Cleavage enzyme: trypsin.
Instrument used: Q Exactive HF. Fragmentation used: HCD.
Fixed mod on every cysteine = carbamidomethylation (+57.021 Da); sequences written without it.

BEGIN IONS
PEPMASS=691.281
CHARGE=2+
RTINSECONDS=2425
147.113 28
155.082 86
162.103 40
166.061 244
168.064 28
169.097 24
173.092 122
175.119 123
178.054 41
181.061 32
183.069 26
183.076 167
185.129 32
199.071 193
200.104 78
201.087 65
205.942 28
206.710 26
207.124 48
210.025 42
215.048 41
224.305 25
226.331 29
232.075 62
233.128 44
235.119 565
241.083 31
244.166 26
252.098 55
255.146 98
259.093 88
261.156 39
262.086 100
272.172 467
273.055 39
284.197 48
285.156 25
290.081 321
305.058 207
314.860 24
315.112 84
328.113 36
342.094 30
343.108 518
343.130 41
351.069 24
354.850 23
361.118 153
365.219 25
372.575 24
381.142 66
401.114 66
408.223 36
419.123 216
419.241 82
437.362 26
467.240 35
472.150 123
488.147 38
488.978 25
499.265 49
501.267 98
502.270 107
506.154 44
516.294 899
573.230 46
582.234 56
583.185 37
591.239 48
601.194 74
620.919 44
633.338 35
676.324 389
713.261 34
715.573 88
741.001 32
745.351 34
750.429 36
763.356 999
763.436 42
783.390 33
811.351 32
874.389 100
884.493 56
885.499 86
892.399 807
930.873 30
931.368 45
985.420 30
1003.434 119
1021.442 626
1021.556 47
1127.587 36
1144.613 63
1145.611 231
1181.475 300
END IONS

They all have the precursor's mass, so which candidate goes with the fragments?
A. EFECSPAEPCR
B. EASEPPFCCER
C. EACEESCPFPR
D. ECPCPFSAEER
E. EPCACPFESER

Answer C: EACEESCPFPR. Matched ions (b and y): 1 for A, 4 for B, 12 for C, 2 for D and 1 for E.

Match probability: 99%
Ion assignments: y1 (175.119), y2 (272.172), y3 (419.241), y4 (516.294), y5 (676.324), y6 (763.356), y7 (892.399), y8 (1021.442), y9 (1181.475), y9(2+) (591.239), b2 (201.087), b3 (361.118), y2-NH3 (255.146), y4-NH3 (499.265), y6-H2O (745.351), y7-H2O (874.389), y8-H2O (1003.434), y9-H2O(2+) (582.234), b2-H2O (183.076), b3-H2O (343.108), b4-H2O (472.150), b5-H2O (601.194), a2 (173.092), int(AC) (232.075), int(EE-H2O) (241.083), int(EE) (259.093), int(CE-CO) (262.086), int(CE) (290.081), int(CEE-H2O) (401.114), int(CEE) (419.123), int(CEES) (506.154)